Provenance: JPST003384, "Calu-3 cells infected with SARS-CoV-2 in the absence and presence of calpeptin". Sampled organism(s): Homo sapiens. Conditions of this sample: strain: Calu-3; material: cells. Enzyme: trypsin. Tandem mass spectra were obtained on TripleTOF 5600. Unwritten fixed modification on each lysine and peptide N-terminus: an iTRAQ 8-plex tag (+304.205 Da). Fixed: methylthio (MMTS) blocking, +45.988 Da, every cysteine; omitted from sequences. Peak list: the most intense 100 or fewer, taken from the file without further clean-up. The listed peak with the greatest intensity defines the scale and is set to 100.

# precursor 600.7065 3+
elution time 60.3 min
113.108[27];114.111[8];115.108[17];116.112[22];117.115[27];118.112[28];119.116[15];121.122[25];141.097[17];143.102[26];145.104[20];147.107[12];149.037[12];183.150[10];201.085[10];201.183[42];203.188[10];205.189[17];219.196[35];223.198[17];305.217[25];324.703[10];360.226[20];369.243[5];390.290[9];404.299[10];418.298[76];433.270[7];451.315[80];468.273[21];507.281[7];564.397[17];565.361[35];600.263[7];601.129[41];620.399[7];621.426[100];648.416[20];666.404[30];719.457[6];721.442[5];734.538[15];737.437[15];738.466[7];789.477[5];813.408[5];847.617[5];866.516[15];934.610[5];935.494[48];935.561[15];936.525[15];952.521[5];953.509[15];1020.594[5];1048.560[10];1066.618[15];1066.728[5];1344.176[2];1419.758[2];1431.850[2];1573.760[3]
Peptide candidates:
- LFTAESLIGLK (confident)
Modified residues: only the fixed ones | Monoisotopic mass: 1799.1018 Da | Intensity explained: 53% | Protein: Coatomer subunit delta (ARCN1, P48444) | Location: 337-347 | Taxon: Homo sapiens
Ions assigned:
ion	m/z
reporter ion	113.108
reporter ion	114.111
reporter ion	115.108
reporter ion	116.112
reporter ion	117.115
reporter ion	118.112
reporter ion	119.116
reporter ion	121.122
internal-AE	201.085
b1	418.298
y1	451.315
y2	564.397
b2	565.361
y3	621.426
b3	666.404
b4	737.437
y6	934.610
b6-H2O	935.494
b6	953.509
b7	1066.618